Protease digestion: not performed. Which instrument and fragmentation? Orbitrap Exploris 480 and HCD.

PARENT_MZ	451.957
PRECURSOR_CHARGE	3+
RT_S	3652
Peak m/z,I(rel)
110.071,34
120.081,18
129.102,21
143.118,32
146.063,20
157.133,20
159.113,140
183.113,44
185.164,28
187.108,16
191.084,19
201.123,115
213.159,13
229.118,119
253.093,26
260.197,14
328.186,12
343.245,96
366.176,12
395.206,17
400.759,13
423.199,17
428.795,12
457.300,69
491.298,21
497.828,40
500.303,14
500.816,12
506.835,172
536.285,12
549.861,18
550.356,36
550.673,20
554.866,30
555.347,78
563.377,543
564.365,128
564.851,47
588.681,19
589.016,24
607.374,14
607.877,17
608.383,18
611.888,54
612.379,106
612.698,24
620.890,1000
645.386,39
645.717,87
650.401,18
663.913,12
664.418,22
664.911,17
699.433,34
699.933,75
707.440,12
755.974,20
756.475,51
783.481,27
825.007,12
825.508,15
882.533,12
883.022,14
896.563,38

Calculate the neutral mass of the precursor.
M = (m/z − 1.00728) × 3 = 1352.849 Da.

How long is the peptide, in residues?
Its length is 11 residues.

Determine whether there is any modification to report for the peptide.
Nope.

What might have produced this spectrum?
* IDLVLDRIRKL (99%)

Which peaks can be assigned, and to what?
260.197	y2
343.245	y5++
400.759	y6++
457.300	y7++
506.835	y8++
563.377	y9++
620.890	y10++
229.118	b2
611.888	b10++
783.481	y6-NH3
896.563	y7-NH3
497.828	y8-H2O++
554.866	y9-NH3++
612.379	y10-NH3++
201.123	a2
185.164	internal-LV-CO
213.159	internal-LV
328.186	internal-DLV

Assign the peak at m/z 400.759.
Ion: y6++. m/z: 400.759. Corresponds to the last 6 residues (DRIRKL), charge 2+.

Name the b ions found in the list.
b2 and b10.